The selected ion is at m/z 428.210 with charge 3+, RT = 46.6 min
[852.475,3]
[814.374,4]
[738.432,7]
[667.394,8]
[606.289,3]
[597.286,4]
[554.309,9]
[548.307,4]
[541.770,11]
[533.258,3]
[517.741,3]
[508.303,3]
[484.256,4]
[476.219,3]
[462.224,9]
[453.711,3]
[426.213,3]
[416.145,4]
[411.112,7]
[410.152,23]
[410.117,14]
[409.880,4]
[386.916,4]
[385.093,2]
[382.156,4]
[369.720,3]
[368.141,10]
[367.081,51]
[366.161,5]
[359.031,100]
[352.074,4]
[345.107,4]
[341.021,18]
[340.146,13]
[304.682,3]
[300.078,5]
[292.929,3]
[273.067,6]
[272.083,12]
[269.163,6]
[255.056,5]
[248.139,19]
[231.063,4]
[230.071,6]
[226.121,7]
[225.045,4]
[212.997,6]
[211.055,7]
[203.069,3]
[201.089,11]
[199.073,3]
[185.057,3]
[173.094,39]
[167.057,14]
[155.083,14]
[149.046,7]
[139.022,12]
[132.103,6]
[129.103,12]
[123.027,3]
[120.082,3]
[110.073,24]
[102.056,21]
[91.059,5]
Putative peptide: AEDDNAIREHL
Confidence in the match: firm
Competing matches: none found
Modifications: none
Calculated monoisotopic mass: 1281.5949 Da
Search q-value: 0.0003
Neutral mass: 1281.608 Da
Residues whose order the peaks leave open: R8-E9
Peaks accounted for: a2 (173.09) | imm(H) (110.07) | imm(E) (102.06) | b2 (201.09) | y9(2+) (541.77) | y4 (554.31) | y5 (667.39) | y6 (738.43) | y1 (132.10) | y2 (269.16) | y10-H2O(2+) (597.29) | internal-DDN (345.11) | internal-DDNA (416.15) | y8(2+) (484.26) | y10(2+) (606.29) | y7 (852.48) | y6(2+) (369.72) | y9-NH3(2+) (533.26)

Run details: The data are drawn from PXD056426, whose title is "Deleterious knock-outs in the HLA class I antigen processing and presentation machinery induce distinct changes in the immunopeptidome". In terms of species, the sample is from Homo sapiens. The sample: strain: HAP1; material: cultured cells; extract: HLA class I immunopeptides (W6/32 immunoprecipitation). Digestion: none; peptides measured without protease treatment. The instrument was Q Exactive HF, and the fragmentation method was HCD.